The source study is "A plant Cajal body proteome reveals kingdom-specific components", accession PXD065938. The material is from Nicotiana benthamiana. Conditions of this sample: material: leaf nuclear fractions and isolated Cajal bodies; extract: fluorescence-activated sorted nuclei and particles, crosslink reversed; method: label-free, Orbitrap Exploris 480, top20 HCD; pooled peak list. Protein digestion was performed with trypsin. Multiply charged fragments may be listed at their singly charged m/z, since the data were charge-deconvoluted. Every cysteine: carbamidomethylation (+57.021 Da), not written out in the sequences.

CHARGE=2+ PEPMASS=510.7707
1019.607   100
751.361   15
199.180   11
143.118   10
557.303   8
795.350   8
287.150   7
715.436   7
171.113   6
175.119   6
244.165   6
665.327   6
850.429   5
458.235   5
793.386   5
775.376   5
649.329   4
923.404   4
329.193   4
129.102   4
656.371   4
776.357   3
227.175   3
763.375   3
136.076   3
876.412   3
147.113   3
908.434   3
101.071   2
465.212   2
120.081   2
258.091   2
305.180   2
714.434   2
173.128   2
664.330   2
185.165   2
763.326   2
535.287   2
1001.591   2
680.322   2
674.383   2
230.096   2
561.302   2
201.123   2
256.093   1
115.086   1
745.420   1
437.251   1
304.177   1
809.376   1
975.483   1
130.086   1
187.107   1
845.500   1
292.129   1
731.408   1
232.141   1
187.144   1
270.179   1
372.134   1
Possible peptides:
1. GLVSEYQPK (confidence 0.99)
Modifications: none | Elemental formula: C46H73N11O15 | Monoisotopic mass: 1019.5288 Da | Error: -1.9 ppm | Bonds covered: 6 of 8 | Order taken from the database: G1-L2, Y6-Q7
Assigned peaks:
101.071 → Q immonium
129.102 → y1-H2O
130.086 → y1-NH3
136.076 → Y immonium
143.118 → a2
147.113 → y1
171.113 → b2
244.165 → y2
270.179 → b3
535.287 → y4
664.330 → y5
751.361 → y6
850.429 → y7